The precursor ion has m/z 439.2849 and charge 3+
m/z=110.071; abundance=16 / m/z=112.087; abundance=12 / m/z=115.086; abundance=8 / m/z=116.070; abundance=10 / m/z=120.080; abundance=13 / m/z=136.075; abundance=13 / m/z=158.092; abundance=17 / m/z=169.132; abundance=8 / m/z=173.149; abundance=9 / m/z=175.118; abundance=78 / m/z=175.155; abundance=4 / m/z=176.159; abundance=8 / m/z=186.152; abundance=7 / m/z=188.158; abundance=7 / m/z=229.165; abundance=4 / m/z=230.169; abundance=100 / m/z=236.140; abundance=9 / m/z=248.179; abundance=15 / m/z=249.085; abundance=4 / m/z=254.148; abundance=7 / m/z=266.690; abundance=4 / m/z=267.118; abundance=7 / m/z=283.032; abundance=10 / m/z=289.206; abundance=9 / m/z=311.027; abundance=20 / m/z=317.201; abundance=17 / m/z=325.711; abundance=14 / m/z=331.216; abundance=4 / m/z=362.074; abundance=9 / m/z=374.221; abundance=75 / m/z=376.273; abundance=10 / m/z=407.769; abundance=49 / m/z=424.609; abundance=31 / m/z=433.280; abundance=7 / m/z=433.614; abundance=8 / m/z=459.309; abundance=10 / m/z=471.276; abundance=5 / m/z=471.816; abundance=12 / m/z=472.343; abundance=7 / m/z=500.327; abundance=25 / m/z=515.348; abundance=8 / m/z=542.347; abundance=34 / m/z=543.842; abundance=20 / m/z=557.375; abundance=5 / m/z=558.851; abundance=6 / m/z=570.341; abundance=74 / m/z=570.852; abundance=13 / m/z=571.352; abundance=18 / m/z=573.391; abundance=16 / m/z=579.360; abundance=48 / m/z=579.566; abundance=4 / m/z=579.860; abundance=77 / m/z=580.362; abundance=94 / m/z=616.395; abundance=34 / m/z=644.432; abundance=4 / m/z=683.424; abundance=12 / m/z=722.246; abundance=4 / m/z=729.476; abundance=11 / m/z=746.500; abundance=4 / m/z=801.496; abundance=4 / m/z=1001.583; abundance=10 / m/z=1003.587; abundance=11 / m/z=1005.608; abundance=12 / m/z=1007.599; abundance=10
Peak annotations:
112.087  imm R-NH3
158.092  y1-NH3
175.118  y1
230.169  intact tag
254.148  GPV internal
266.690  y2++
289.206  a1
317.201  b1
374.221  b2
433.280  precursor-H2O+++
433.614  precursor-H2O+++ iso1
471.276  b3
471.816  y6++
500.327  y7++
515.348  y2-NH3
542.347  a4
570.341  b4
616.395  y3-NH3
683.424  b5
729.476  y4-NH3
746.500  y4
First choice: [+229.1629]-SGPVITK[+229.1629]R
Conf.: 99%
Alternative assignments: none close
PTMs: a TMT 6/10/11-plex tag on the N-terminus and a TMT 6/10/11-plex tag on K7
Molecular formula: C53[13C]8H108N14[15N]2O15
Precursor error: -4.6 ppm
Source protein: Formin-binding protein 4 (Fnbp4, Q6ZQ03)
Location: 295-302
Species: Mus musculus
Measured neutral mass: 1314.833 Da

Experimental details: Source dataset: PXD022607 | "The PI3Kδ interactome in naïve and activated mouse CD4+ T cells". Sample source (organism): Mus musculus. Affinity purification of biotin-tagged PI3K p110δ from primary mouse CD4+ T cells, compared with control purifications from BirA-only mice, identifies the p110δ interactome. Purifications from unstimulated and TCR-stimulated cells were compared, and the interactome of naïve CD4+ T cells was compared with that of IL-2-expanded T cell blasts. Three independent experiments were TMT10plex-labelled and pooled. The sample: material: CD4+ T cell blasts; extract: streptavidin affinity purification; mixed: p110δ-AviTag vs control pull-down, unstimulated vs TCR-stimulated. Proteolysis was carried out with trypsin. Run on Q Exactive Plus, fragmented with HCD.